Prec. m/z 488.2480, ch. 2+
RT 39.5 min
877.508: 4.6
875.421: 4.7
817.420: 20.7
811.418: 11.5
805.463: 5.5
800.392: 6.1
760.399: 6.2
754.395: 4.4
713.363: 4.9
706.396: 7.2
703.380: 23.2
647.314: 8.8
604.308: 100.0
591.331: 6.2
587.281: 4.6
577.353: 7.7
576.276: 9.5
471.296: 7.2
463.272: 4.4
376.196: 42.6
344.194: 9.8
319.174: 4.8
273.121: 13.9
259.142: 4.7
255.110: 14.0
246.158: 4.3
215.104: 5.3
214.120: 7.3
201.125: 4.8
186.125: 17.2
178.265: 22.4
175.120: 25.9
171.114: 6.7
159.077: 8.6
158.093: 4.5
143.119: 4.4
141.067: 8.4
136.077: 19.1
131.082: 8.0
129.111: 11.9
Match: GTNVDLGSGR, probability 99%
Elemental formula: C38H66N14O16
Monoisotopic mass: 974.4781 Da
Intensity explained: 65%
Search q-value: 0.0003
Neutral mass: 974.481 Da
Residues whose order the peaks leave open: G1-T2, D5-L6, S8-G9
Identified fragments: 131.08 = a2 | 141.07 = b2-H2O | 143.12 = internal LG-CO | 158.09 = y1-NH3 | 159.08 = b2 | 171.11 = internal LG | 175.12 = y1 | 186.13 = internal NV-CO | 214.12 = internal NV | 255.11 = b3-H2O | 273.12 = b3 | 319.17 = y3 | 376.20 = y4 | 587.28 = y6-NH3 | 604.31 = y6 | 703.38 = y7 | 800.39 = y8-NH3 | 817.42 = y8
Looks chimeric with: VDLASGEQR (2+), giving 215.10 = b2 | 576.28 = y5 | 647.31 = y6 | 760.40 = y7 | 875.42 = y8

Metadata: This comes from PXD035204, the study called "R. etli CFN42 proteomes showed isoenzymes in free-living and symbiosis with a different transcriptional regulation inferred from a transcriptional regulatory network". The sample material stems from Rhizobium etli CFN 42. Conditions of this sample: strain: CFN42; material: bacteroids from root nodules; setting: symbiosis with Phaseolus vulgaris; time: 18 days post-inoculation. The proteins underwent trypsin digestion. Fragmentation: HCD; instrument: LTQ.